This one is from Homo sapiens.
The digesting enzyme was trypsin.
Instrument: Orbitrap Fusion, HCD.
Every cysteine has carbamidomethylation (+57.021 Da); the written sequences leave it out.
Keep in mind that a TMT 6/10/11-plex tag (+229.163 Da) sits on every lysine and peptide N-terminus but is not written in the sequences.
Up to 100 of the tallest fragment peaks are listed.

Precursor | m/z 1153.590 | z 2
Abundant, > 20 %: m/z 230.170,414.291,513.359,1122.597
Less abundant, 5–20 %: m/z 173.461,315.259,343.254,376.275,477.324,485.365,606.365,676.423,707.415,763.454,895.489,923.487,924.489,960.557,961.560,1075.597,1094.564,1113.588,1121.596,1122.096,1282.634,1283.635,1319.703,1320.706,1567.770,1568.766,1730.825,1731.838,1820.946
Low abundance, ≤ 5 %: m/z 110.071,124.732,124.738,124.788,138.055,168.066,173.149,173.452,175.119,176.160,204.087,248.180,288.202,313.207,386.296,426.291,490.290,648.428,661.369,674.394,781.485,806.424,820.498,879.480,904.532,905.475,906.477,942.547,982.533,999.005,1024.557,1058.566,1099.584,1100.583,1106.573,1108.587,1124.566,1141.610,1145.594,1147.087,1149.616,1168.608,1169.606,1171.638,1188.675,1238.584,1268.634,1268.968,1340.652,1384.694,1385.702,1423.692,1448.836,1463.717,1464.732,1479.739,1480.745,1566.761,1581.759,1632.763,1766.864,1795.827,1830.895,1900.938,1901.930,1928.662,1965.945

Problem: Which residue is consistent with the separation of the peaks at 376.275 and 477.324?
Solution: A residue mass of 101.048, that of threonine (T), matches the observed gap of 101.049.

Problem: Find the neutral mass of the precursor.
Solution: 2305.165 Da [(m/z − 1.00728) × 2].

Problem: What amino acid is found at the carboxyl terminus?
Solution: K, lysine.

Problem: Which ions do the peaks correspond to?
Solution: 376.28 -> y1 +K | 477.32 -> y2 +T | 606.37 -> y3 +E | 707.42 -> y4 +T | 820.50 -> y5 +I | 1024.56 -> y7 +GM(+15.99) | 343.25 -> b1 +I | 414.29 -> b2 +A | 513.36 -> b3 +V | 676.42 -> b4 +Y | 763.45 -> b5 +S | 923.49 -> b6 +C | 1282.63 -> b9 +PFD | 960.56 -> y7-CH4SO | 1268.63 -> y9-H2O | 1319.70 -> y10-CH4SO | 1479.74 -> y11-CH4SO | 1566.76 -> y12-CH4SO | 905.48 -> b6-H2O | 1581.76 -> b12-H2O | 315.26 -> a1 | 386.30 -> a2 | 485.37 -> a3 | 648.43 -> a4 | 895.49 -> a6 | 1121.60 -> precursor-CH4SO 2+ | 230.17 -> tag ion | 961.56 -> y7-CH4SO M+1 | 1122.10 -> precursor-CH4SO 2+ M+1 | 1567.77 -> y12-CH4SO M+1 | 1568.77 -> y12-CH4SO M+2

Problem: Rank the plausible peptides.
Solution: IAVYSCPFDGM(+15.99)ITETK
Confidence: 99%
Close rivals: none

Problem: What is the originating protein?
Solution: T-complex protein 1 subunit theta (CCT8, P50990), residues 239 to 254.

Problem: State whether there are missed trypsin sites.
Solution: The peptide contains none.